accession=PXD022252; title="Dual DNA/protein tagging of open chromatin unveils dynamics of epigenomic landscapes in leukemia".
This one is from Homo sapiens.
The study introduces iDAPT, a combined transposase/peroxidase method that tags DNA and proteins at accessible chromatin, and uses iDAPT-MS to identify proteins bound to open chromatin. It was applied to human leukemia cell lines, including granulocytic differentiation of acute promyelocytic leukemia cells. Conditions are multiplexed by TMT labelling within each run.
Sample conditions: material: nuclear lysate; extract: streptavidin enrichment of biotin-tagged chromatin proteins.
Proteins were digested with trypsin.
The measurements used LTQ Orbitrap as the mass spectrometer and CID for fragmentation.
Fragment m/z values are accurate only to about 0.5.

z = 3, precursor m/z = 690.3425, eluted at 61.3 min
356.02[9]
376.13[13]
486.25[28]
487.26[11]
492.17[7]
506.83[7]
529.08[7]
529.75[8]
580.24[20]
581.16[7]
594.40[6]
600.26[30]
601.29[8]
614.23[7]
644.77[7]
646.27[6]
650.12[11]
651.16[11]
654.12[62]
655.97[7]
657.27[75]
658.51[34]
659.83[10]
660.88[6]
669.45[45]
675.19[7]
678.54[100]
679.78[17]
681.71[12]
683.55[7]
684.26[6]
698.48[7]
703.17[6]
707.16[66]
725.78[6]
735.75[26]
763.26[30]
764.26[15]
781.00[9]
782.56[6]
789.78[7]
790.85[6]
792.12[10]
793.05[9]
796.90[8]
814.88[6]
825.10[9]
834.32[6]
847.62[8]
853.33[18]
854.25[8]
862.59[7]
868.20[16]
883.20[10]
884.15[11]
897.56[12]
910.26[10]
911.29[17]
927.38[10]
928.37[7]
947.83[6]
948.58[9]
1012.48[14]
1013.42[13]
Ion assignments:
* 486.25 = y4
* 600.26 = y5
* 763.26 = y6
* 910.26 = y7
* 707.16 = y11++
* 657.27 = b4
* 1012.48 = b7
* 506.83 = b7++
* 580.24 = b8++
* 654.12 = b9++
* 735.75 = b10++
* 897.56 = b13++
* 644.77 = b9-H2O++
* 487.26 = y4 iso1
* 601.29 = y5 iso1
* 764.26 = y6 iso1
Peptide call: (tmt)-VNDVPEEFM(ox)YNPLTR
Estimated probability: 99%
Modified residues: a TMT 6/10/11-plex tag on the N-terminus and oxidation on M9 | Elemental formula: C89[13C]4H142N21[15N]O29S | Theoretical neutral mass: 2068.0138 Da | Error: -3.9 ppm | Matched intensity: 42% | Bond coverage: 7 of 14 | Organism: Homo sapiens | Precursor neutral mass: 2068.006 Da | Stretches of unproven order: V1-V4, P5-E7, P12-L13, T14-R15